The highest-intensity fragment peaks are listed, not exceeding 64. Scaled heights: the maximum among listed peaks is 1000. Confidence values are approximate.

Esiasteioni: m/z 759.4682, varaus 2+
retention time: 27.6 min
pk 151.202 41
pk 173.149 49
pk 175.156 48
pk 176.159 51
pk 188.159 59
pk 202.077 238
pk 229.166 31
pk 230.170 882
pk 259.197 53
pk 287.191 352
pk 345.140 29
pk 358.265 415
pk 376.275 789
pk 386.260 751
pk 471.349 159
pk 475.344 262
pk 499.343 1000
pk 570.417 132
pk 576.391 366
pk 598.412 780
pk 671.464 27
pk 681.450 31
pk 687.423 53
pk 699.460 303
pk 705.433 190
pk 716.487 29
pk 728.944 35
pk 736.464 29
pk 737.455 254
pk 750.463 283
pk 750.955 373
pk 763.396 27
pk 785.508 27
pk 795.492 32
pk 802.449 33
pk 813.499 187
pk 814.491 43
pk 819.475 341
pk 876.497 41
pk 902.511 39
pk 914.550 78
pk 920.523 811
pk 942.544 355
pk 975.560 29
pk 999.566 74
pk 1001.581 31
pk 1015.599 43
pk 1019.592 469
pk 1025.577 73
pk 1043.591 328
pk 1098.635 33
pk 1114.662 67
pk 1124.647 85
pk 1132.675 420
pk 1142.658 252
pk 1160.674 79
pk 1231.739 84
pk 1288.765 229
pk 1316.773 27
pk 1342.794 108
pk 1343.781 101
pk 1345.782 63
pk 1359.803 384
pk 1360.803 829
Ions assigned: 376.275 = y1 +K[TMT6plex] | 475.344 = y2 +V | 576.391 = y3 +T | 705.433 = y4 +E | 819.475 = y5 +N | 920.523 = y6 +T | 1019.592 = y7 +V | 1132.675 = y8 +L | 1231.739 = y9 +V | 287.191 = b1 +[TMT6plex]-G | 386.260 = b2 +V | 499.343 = b3 +L | 598.412 = b4 +V | 699.460 = b5 +T | 813.499 = b6 +N | 942.544 = b7 +E | 1043.591 = b8 +T | 1142.658 = b9 +V | 687.423 = y4-H2O | 802.449 = y5-NH3 | 902.511 = y6-H2O | 1001.581 = y7-H2O | 1114.662 = y8-H2O | 681.450 = b5-H2O | 795.492 = b6-H2O | 1025.577 = b8-H2O | 1124.647 = b9-H2O | 259.197 = a1 | 358.265 = a2 | 471.349 = a3 | 570.417 = a4 | 671.464 = a5 | 785.508 = a6 | 914.550 = a7 | 1015.599 = a8 | 750.463 = precursor-H2O++ | 750.955 = precursor-NH3++ | 345.140 = int. TNE | 230.170 = whole tag
Assignment: [TMT6plex]-GVLVTNETVK[TMT6plex] (confident, 99%)
Mass error: -0.8 ppm
Intensity explained: 79%
Bonds covered: 9 of 9

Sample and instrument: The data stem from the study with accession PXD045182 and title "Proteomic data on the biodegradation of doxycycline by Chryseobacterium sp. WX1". Organism of origin: Chryseobacterium sp. P567. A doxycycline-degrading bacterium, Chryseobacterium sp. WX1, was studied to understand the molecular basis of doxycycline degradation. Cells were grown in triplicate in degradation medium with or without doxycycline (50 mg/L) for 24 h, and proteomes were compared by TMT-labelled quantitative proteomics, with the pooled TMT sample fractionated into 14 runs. Sample conditions: strain: WX1; material: cells; time: 24 h; medium: doxycycline degradation medium. Protein digestion was performed with trypsin. Peptides were fragmented with HCD and the spectra were recorded on Orbitrap Exploris 480.